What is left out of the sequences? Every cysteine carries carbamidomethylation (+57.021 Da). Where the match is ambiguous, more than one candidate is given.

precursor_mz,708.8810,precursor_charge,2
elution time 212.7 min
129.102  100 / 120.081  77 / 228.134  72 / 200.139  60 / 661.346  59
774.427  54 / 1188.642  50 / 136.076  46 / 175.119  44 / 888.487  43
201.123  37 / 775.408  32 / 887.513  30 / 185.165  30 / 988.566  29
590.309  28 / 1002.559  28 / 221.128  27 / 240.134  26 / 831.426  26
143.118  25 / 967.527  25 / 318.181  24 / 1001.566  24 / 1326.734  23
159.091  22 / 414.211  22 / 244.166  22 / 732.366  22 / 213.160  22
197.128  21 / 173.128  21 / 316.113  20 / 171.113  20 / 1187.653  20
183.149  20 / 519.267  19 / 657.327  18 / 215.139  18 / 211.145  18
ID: EADLTLLAALACR
Probability correct: 99%
Alternative assignments: none in contention
Elemental formula: C60H105N17O20S
Mass error: +2.3 ppm
Intensity explained: 21%
Cleavages seen: 8 of 12
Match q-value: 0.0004
Fragment annotation: {"y(1)": 175.119, "b(3)": 316.113, "y(4)": 519.267, "y(5)": 590.309, "y(6)": 661.346, "y(7)": 774.427, "y(8)": 887.513, "y(9)": 988.566}

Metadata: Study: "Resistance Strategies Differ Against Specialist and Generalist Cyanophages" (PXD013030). The sample: organism: Synechococcus; treatment: cyanophage infection. Digested with trypsin. These are HCD spectra acquired on Q Exactive.